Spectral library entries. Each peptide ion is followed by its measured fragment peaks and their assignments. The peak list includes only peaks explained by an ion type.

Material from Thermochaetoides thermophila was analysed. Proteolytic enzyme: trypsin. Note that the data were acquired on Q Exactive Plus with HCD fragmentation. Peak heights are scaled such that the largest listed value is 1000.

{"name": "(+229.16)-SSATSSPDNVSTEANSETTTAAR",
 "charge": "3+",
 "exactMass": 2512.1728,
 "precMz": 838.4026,
 "data": [[175.119, 174, "y1"], [230.171, 238, "intact tag"], [282.109, 90, "internal-SPD-H2O"], [300.118, 94, "internal-SPD"], [327.130, 372, "internal-PDN"], [426.198, 78, "internal-PDNV"], [475.271, 160, "b3"], [519.288, 97, "y5"], [576.318, 273, "b4"], [620.335, 227, "y6"], [645.344, 159, "b5-H2O"], [663.352, 313, "b5"], [722.389, 156, "a6"], [732.372, 343, "b6-H2O"], [749.379, 180, "y7"], [750.384, 1000, "b6"], [818.399, 72, "y8-H2O"], [836.412, 286, "y8"], [933.428, 101, "y9-NH3"], [950.452, 443, "y9"], [962.466, 444, "b8"], [1004.469, 132, "y10-NH3"], [1021.492, 475, "y10"], [1076.508, 540, "b9"], [1147.577, 82, "a10"], [1150.532, 209, "y11"], [1175.575, 153, "b10"], [1251.584, 175, "y12"], [1321.587, 105, "y13-NH3"], [1338.614, 456, "y13"]]}
Match confidence: 0.99

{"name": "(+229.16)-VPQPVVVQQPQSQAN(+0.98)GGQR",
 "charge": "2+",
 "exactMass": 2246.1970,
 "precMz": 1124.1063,
 "data": [[169.133, 166, "internal-PV-CO"], [175.119, 113, "y1"], [197.128, 167, "internal-PV"], [226.118, 330, "internal-PQ"], [230.170, 938, "intact tag"], [296.197, 107, "internal-PVV"], [301.244, 684, "a1"], [329.238, 812, "b1"], [395.265, 63, "internal-PVVV"], [417.220, 1000, "y4"], [422.239, 101, "internal-PQPV"], [455.261, 67, "internal-VVQQ"], [521.310, 65, "internal-PQPVV"], [526.356, 90, "a3"], [532.248, 157, "y5"], [554.350, 264, "b3"], [651.382, 86, "internal-PVVVQQ"], [750.472, 85, "b5"], [849.539, 111, "b6"], [948.608, 84, "b7"], [959.990, 75, "y18 2+"], [1043.484, 329, "y10"], [1171.540, 80, "y11"], [1204.716, 90, "b9"], [1299.595, 107, "y12"], [1398.676, 132, "y13"], [1497.740, 70, "y14"], [1498.738, 75, "y14 iso1"]]}
Match confidence: 0.99